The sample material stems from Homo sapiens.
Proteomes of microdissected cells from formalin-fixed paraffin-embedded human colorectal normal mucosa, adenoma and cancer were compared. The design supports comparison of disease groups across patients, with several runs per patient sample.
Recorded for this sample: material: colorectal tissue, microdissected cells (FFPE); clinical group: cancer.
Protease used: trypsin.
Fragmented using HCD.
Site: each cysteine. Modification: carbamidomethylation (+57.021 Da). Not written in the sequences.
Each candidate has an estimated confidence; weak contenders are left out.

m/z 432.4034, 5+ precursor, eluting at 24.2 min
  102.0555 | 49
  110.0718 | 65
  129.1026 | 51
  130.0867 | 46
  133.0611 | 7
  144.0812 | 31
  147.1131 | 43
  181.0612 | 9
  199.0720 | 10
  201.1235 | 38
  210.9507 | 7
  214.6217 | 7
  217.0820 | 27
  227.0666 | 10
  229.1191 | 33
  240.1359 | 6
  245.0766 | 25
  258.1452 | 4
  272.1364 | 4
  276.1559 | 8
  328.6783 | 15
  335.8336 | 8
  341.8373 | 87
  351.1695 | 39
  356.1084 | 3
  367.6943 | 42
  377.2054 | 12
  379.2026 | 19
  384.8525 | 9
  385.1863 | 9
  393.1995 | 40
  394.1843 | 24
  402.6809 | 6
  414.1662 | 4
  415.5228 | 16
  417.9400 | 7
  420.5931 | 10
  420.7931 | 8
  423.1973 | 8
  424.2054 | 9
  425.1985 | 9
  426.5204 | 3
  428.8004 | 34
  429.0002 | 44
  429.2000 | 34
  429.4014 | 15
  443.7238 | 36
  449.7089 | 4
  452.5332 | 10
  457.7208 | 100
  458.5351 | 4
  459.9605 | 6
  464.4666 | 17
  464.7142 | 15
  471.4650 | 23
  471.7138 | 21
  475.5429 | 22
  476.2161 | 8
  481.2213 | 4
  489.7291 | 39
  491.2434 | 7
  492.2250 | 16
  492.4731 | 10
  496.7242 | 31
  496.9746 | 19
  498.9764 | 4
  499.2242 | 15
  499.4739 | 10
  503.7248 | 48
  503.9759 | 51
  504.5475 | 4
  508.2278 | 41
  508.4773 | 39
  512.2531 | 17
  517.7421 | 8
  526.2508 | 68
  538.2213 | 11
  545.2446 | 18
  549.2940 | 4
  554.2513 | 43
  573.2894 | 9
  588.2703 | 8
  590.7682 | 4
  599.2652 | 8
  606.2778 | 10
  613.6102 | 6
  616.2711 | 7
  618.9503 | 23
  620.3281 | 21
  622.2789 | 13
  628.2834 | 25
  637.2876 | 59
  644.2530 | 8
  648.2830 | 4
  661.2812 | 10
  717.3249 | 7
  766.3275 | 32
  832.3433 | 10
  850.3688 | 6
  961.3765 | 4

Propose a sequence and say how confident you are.
#1 RDRVEEEHEDESRAGSEK (0.99)

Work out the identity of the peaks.
102.0555 (immonium E), 110.0718 (immonium H), 129.1026 (y1-H2O), 130.0867 (y1-NH3), 147.1131 (y1), 214.6217 (b3++), 258.1452 (y2-H2O), 272.1364 (b2), 276.1559 (y2), 328.6783 (b5++), 351.1695 (b8+++), 367.6943 (y7++), 393.1995 (b6++), 394.1843 (b9+++), 415.5228 (y11+++), 428.8004 (prec-H2O^5), 429.0002 (prec-NH3^5), 429.2000 (prec-NH3^5 iso1), 429.4014 (prec-NH3^5 iso2), 457.7208 (b7++), 458.5351 (y12+++), 475.5429 (b11+++), 489.7291 (y9++), 491.2434 (y5), 504.5475 (b12+++), 517.7421 (b8-NH3++), 526.2508 (b8++), 545.2446 (y10-H2O++), 554.2513 (y10++), 590.7682 (b9++), 599.2652 (b15+++), 628.2834 (b16+++), 648.2830 (b10++)

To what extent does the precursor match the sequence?
We calculate m/z 432.4009, so the error is +5.7 ppm.

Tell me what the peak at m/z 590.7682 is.
The peak at m/z 590.7682 is the ion b9++, which here means the first 9 residues (RDRVEEEHE), charge 2+.

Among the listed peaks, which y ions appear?
y1, y2, y5, y7, y9, y10, y11 and y12.

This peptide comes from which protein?
Vasculin (GPBP1, Q86WP2), residues 307 to 324.